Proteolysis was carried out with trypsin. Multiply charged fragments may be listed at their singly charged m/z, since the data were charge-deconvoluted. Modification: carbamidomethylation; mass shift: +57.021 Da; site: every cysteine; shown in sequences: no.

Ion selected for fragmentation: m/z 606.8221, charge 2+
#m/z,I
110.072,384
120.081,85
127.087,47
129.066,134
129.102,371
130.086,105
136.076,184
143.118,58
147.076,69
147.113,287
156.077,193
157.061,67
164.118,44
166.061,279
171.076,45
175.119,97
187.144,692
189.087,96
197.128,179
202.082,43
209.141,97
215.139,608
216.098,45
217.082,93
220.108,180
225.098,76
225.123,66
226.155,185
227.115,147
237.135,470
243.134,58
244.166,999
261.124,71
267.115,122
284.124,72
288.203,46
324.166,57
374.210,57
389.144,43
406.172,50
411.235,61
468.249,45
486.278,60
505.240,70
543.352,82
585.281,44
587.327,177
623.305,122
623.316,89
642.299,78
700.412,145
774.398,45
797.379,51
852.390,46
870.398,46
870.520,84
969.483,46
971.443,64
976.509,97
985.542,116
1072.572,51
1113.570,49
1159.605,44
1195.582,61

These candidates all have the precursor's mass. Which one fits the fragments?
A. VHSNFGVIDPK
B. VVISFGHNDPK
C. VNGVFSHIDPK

Answer: A (VHSNFGVIDPK). Per candidate, the matched b and y ions number 9 for A, 4 for B and 4 for C.

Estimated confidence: 0.99
Identified fragments:
ion	m/z
y2	244.166
b2	237.135
immonium H	110.072
y1-18	129.102
y1	147.113
y2-18	226.155
y1-17	130.086
a2	209.141
y9	976.509
immonium F	120.081
b6	642.299
b3	324.166
int SNFG	406.172
y10	1113.570
b9	969.483
b5	585.281